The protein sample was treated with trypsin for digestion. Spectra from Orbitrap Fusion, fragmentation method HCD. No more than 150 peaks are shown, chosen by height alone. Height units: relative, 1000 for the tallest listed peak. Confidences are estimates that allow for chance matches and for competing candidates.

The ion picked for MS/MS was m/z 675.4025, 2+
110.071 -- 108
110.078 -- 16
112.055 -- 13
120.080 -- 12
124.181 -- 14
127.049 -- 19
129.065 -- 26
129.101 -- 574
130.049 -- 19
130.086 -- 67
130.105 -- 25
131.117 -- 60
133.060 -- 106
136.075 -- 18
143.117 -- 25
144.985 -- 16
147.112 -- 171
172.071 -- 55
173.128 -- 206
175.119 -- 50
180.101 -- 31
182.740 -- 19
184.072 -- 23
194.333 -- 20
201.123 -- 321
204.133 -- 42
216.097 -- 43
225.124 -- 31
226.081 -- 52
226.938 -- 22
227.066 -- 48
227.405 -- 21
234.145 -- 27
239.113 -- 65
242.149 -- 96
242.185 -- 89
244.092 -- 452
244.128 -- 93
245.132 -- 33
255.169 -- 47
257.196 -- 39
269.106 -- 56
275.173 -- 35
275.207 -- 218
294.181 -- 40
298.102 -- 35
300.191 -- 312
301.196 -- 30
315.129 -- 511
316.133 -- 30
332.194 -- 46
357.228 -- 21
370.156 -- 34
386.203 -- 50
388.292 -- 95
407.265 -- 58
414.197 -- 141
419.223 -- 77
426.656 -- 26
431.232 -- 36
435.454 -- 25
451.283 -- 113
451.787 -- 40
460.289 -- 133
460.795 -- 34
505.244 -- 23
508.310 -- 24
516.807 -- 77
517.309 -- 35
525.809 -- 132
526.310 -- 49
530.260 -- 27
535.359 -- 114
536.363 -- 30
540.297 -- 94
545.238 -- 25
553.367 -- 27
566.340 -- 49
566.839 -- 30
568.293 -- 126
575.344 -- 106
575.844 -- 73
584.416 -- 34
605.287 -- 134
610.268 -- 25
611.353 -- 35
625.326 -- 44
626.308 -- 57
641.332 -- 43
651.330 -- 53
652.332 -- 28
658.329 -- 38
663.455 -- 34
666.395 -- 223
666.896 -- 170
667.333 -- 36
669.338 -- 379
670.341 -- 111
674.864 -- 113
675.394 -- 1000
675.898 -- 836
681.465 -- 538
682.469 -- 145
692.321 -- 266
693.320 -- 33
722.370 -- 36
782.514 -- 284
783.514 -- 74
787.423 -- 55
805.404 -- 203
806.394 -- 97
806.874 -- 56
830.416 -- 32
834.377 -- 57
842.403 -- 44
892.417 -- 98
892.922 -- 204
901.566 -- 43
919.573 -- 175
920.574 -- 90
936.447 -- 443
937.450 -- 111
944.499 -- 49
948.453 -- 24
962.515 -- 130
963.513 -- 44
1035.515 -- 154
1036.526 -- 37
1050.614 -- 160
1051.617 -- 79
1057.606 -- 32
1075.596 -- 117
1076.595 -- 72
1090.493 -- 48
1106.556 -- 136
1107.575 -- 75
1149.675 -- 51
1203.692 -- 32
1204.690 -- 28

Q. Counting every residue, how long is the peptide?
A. 12 residues long.

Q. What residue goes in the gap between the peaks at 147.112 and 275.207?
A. Taking the difference yields 128.095, in agreement with lysine (K), residue mass 128.095.

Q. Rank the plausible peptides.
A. SLVMHTPPVLKK (prob. 0.99)

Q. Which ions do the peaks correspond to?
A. y1-18 (129.101), y6 (681.465), b6 (669.338), b2 (201.123), b3 (300.191), y7 (782.514), prec-18(2+) (666.395), y2 (275.207), a2 (173.128), y8 (919.573), y1 (147.112), prec-18(2+) isotope (666.896), y9 (1050.614), y6 isotope (682.469), y8(2+) (460.289), y9(2+) (525.809), b9 (962.515), b5 (568.293), b10 (1075.596), internal-PPVLK (535.359), y8-18(2+) (451.283), b6 isotope (670.341), H immonium (110.071), y10(2+) (575.344), y3 (388.292), a5 (540.297), y8 isotope (920.574), internal-LK (242.185), y9 isotope (1051.617), y9-18(2+) (516.807), y7 isotope (783.514), y10(2+) isotope (575.844), b10 isotope (1076.595), y1-17 (130.086), internal-HT (239.113), internal-PPVL (407.265), internal-MH (269.106), b6-18 (651.330), y10 (1149.675), y10-18(2+) (566.340), b9-18 (944.499), y9(2+) isotope (526.310), b9 isotope (963.513), y8-18 (901.566), y8-18(2+) isotope (451.787), internal-PPV (294.181), y2-18 (257.196), b4 (431.232), y9-18(2+) isotope (517.309), y8(2+) isotope (460.795), internal-MHT (370.156), y5 (584.416), b11 (1203.692), internal-PPVLK isotope (536.363), b3 isotope (301.196), y10-18(2+) isotope (566.839), b11 isotope (1204.690), b6-18 isotope (652.332), y1-18 isotope (130.105)

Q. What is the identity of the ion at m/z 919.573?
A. At m/z 919.573 the ion is y8, which denotes the last 8 residues (HTPPVLKK), charge 1+.

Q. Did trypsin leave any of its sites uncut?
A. 1 altogether: after K11.

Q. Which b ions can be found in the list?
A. b2, b3, b4, b5, b6, b9, b10 and b11.